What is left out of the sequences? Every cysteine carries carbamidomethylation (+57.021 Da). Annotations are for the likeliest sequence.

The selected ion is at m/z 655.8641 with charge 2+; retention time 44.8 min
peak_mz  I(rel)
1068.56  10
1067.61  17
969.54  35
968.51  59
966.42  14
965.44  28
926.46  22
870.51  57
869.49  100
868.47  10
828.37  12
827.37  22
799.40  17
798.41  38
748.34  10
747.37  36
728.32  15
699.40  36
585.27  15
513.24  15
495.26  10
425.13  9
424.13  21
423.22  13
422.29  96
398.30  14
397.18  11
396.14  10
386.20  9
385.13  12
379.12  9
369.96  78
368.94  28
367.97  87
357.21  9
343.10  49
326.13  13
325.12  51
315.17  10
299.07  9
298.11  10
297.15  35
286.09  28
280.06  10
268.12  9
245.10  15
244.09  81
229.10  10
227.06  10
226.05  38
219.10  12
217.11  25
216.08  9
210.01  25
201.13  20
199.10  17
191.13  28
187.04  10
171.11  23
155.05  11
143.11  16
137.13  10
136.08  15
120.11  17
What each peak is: 155.05 (y1), 268.12 (y2), 422.29 (y4), 585.27 (y5), 699.40 (y6), 798.41 (y7), 869.49 (y8), 968.51 (y9), 1067.61 (y10), 244.09 (b2), 343.10 (b3), 513.24 (b5), 226.05 (b2-H2O), 424.13 (b4-H2O), 495.26 (b5-H2O), 216.08 (a2), 315.17 (a3), 325.12 (y3 or b3-H2O), 136.08 (Y immonium), 423.22 (y4 M+1), 799.40 (y7 M+1), 870.51 (y8 M+1), 969.54 (y9 M+1), 1068.56 (y10 M+1)
Matches:
1) ENVVAVNYPGLK[Label:13C(6)15N(2)] (99%)
Modified residues: a heavy SILAC label on K12
Elemental formula: C53[13C]6H95N13[15N]2O18
Monoisotopic mass: 1309.7122 Da
Precursor error: +1.1 ppm
Share of listed intensity explained: 51%
Cleavages seen: 9 of 11
Protein match: Cystathionine gamma-lyase (CYS3, P31373)
Position in protein: 277-288

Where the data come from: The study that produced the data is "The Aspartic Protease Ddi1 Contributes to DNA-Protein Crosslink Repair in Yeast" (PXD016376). Derived from Saccharomyces cerevisiae. Recorded for this sample: material: chromatin fraction. The digesting enzyme was trypsin. These are HCD spectra acquired on Orbitrap Fusion. MS2 resolution: low (0.5 m/z tolerance).